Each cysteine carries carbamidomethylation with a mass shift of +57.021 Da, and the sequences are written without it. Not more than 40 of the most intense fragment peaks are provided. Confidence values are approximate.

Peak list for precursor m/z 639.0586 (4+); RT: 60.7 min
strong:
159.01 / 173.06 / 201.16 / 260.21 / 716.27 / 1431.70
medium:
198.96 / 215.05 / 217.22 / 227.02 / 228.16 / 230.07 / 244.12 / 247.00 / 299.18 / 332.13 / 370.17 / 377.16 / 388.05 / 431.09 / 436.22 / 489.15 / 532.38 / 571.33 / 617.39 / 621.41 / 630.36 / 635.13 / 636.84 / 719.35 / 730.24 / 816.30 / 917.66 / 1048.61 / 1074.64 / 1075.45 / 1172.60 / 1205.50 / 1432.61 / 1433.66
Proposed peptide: TAGDGWFGMKAPEMTNELKNDLK
Probability correct: 90%
Runners-up: none
Modified residues: none
Monoisotopic mass: 2552.2039 Da
Precursor error: +0.5 ppm
Share of listed intensity explained: 43%
Species: Homo sapiens
Observed mass: 2552.205 Da
Order not shown by the fragments: T1-A2, D4-M9, K10-A11, P12-E13, T15-L18, N20-D21, L22-K23
Peak annotations:
- 173.06: b2
- 159.01: immonium W
- 716.27: y12++
- 260.21: y2
- 1431.70: y12
- 617.39: y5
- 230.07: b3
- 816.30: y14++
- 1074.64: y9
- 1432.61: y12 isotope
- 1205.50: y10
- 489.15: y4

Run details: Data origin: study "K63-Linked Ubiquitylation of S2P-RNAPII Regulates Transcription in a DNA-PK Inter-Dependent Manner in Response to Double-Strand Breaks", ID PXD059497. This one is from Homo sapiens. Sample details: strain: U2OS; material: cell lysate immunoprecipitate; treatment: untreated control; antibody: control IgG; extract: immunoprecipitation, on-bead digestion. For digestion, trypsin was used. The instrument in this experiment was Orbitrap Fusion Lumos; ions were fragmented by HCD. Fragment masses are of low resolution, good to about 0.5 m/z.